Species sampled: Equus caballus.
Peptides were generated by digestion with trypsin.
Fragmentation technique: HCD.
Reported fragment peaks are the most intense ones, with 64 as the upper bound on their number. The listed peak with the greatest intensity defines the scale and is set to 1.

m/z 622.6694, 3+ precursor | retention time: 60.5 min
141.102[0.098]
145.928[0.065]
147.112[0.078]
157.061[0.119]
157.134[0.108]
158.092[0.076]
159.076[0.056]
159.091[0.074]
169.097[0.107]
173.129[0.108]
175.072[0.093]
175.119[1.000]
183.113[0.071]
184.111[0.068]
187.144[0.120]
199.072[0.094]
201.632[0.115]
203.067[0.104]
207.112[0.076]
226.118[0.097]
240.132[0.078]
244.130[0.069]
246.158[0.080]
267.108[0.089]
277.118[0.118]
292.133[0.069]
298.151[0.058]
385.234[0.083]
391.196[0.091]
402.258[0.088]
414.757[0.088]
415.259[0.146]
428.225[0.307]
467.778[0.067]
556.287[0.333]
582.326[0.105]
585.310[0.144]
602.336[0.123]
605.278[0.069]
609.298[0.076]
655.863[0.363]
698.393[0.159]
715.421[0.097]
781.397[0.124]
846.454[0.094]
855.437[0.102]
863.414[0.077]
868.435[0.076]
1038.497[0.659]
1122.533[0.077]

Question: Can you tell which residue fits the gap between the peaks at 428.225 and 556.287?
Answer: Observed difference: 128.062. Matching residue: glutamine (Q). Residue mass: 128.059.

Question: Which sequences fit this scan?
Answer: [+42.0106]-AASRQPQAGELLAEARR (0.99)

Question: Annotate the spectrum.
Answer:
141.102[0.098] [n/a]
145.928[0.065] [n/a]
147.112[0.078] [n/a]
157.061[0.119] [n/a]
157.134[0.108] [n/a]
158.092[0.076] [y1-NH3]
159.076[0.056] [int. AS]
159.091[0.074] [n/a]
169.097[0.107] [n/a]
173.129[0.108] [n/a]
175.072[0.093] [n/a]
175.119[1.000] [y1]
183.113[0.071] [n/a]
184.111[0.068] [n/a]
187.144[0.120] [n/a]
199.072[0.094] [n/a]
201.632[0.115] [y3++]
203.067[0.104] [n/a]
207.112[0.076] [n/a]
226.118[0.097] [int. QP]
240.132[0.078] [n/a]
244.130[0.069] [a3]
246.158[0.080] [n/a]
267.108[0.089] [n/a]
277.118[0.118] [n/a]
292.133[0.069] [n/a]
298.151[0.058] [n/a]
385.234[0.083] [y3-NH3]
391.196[0.091] [n/a]
402.258[0.088] [y3]
414.757[0.088] [y7++]
415.259[0.146] [n/a]
428.225[0.307] [b4]
467.778[0.067] [n/a]
556.287[0.333] [b5]
582.326[0.105] [n/a]
585.310[0.144] [y5-NH3]
602.336[0.123] [y5]
605.278[0.069] [n/a]
609.298[0.076] [n/a]
655.863[0.363] [y12++]
698.393[0.159] [y6-NH3]
715.421[0.097] [y6]
781.397[0.124] [b7]
846.454[0.094] [b16++]
855.437[0.102] [n/a]
863.414[0.077] [n/a]
868.435[0.076] [n/a]
1038.497[0.659] [b10]
1122.533[0.077] [n/a]

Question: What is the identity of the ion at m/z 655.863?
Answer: The peak at m/z 655.863 comes from y12++, that is, the last 12 residues (PQAGELLAEARR), charge 2+.

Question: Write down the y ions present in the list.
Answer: y1, y3, y5, y6, y7 and y12.